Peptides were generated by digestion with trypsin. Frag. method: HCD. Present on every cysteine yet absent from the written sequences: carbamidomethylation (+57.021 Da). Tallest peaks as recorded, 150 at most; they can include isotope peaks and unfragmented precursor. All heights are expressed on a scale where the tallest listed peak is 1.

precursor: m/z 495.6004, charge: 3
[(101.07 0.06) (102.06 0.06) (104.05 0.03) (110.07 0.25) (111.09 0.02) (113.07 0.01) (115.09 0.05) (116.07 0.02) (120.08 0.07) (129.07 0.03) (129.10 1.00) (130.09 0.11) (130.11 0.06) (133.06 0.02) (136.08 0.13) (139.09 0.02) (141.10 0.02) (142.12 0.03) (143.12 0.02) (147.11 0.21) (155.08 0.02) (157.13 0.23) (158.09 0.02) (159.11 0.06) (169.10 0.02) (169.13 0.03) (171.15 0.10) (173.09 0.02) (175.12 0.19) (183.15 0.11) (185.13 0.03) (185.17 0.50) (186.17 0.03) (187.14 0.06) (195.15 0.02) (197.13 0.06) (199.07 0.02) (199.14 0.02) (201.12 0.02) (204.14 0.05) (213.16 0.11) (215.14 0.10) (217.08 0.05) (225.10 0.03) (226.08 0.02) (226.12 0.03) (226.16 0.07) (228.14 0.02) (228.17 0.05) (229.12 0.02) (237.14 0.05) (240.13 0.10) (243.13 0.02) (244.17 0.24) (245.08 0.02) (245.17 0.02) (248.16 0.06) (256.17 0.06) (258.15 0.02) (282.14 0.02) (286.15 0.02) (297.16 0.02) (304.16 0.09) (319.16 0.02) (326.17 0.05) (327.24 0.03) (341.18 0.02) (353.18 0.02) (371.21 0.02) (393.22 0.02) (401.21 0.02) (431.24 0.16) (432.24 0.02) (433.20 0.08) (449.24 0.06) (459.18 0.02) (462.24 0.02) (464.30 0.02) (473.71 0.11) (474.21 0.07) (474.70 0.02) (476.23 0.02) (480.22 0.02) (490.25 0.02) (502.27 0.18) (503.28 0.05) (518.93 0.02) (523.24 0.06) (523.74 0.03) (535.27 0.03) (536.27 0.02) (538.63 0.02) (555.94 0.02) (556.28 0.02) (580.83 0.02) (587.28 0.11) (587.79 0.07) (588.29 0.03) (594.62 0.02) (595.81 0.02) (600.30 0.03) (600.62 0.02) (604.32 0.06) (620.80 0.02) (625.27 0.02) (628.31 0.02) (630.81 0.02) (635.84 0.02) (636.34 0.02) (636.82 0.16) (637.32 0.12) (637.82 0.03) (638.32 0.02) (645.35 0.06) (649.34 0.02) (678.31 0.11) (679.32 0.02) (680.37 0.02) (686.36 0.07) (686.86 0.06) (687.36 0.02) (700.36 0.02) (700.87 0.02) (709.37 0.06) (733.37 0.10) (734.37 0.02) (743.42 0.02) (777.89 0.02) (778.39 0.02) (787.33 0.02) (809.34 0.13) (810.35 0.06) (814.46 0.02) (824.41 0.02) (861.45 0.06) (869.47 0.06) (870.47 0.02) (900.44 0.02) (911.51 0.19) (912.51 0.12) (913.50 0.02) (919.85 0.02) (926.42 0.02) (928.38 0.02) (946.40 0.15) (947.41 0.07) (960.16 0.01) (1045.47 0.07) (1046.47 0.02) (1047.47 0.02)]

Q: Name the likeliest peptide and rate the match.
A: LVVKVHMNDNSTK
P(correct): 99%
Runners-up: none

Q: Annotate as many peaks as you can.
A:
  147.11 y_1
  248.16 y_2
  449.24 y_4
  678.31 y_6
  809.34 y_7
  946.40 y_8
  473.71 y_8^2
  1045.47 y_9
  523.24 y_9^2
  587.28 y_10^2
  636.82 y_11^2
  686.36 y_12^2
  213.16 b_2
  129.10 y_1-H2O
  130.09 y_1-NH3
  116.07 y_2-NH3^2
  628.31 y_11-NH3^2
  195.15 b_2-H2O
  185.17 a_2
  327.24 internal VVK
  104.05 imm M
  110.07 imm H
  130.11 y_1-H2O 13C
  186.17 a_2 13C
  474.21 y_8^2 13C
  523.74 y_9^2 13C
  587.79 y_10^2 13C
  588.29 y_10^2 13C2
  637.32 y_11^2 13C
  637.82 y_11^2 13C2
  638.32 y_11^2 13C3
  686.86 y_12^2 13C
  687.36 y_12^2 13C2
  810.35 y_7 13C
  947.41 y_8 13C
  1046.47 y_9 13C
  1047.47 y_9 13C2

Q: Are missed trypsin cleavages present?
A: 1, located after K4.

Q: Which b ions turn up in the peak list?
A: b2.

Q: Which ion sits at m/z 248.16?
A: Assignment for m/z 248.16: y_2, i.e. the last 2 residues (TK), charge 1+.